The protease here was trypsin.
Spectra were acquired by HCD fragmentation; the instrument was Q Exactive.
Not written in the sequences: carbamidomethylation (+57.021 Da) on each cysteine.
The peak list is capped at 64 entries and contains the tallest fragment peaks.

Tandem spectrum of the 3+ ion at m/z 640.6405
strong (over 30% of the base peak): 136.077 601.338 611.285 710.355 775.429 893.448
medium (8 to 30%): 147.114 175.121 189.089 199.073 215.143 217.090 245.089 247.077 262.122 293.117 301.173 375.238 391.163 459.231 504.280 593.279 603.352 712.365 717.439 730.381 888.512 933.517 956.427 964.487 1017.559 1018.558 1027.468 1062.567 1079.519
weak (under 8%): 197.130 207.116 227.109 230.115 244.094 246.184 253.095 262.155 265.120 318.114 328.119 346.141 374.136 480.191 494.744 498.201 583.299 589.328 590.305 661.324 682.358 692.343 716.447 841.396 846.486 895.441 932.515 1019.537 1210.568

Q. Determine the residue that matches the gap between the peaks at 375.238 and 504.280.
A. It works out to 129.042, which fits glutamate (E) (residue mass 129.043).

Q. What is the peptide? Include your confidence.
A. DHSGTLVMDAYEPEISR
Assignment confidence: 0.99

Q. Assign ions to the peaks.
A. immonium Y = 136.077, y1 = 175.121, TL-H2O internal = 197.130, TL internal = 215.143, MD internal = 247.077, b2 = 253.095, y2 = 262.155, YE-CO internal = 265.120, YE internal = 293.117, y5(2+) = 301.173, MDA internal = 318.114, y3 = 375.238, LVMD internal = 459.231, b5-H2O = 480.191, b5 = 498.201, y4 = 504.280, b6-H2O = 593.279, y5 = 601.338, b6 = 611.285, a7 = 682.358, b7-H2O = 692.343, b7 = 710.355, y6-H2O = 712.365, y6 = 730.381, b8 = 841.396, y7 = 893.448, b9 = 956.427, y8 = 964.487, b10 = 1027.468, y9 = 1079.519, y10 = 1210.568

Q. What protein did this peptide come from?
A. Signal peptidase complex subunit 2 (SPCS2, Q15005), residues 198 to 214.

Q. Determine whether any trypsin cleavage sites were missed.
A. Missed cleavages: none.

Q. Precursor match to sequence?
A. The calculated value is m/z 640.6316, and the resulting error is +13.8 ppm.